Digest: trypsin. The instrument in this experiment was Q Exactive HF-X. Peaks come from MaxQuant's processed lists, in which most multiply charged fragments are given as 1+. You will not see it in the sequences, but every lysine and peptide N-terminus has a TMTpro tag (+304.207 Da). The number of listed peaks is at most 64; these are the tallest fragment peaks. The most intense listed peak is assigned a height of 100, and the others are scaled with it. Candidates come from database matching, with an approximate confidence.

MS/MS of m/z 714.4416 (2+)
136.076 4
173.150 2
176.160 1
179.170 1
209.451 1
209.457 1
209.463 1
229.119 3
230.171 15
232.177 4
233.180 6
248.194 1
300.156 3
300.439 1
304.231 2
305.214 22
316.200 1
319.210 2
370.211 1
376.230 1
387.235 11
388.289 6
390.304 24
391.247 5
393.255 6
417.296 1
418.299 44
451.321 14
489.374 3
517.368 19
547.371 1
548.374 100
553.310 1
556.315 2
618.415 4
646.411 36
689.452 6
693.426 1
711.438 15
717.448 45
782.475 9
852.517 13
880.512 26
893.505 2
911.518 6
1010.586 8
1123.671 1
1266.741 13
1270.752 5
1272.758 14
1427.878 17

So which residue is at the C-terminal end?
Lysine, K.

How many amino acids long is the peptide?
It contains 7 residues.

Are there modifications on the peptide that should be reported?
No, none to report.

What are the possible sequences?
IVEAYPK
Match probability: 0.99

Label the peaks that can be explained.
548.37 y2, 717.45 b4, 418.30 b1, 646.41 b3, 880.51 b5, 390.30 a1, 305.21 intact tag, 517.37 b2, 1427.88 p, 711.44 y3, 451.32 y1, 852.52 a5, 782.48 y4, 1010.59 y6, 911.52 y5, 689.45 a4, 136.08 immonium Y, 618.42 a3, 300.16 VEA internal, 489.37 a2, 229.12 VE internal, 893.51 y5-18, 693.43 y3-18

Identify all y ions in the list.
y1, y2, y3, y4, y5 and y6.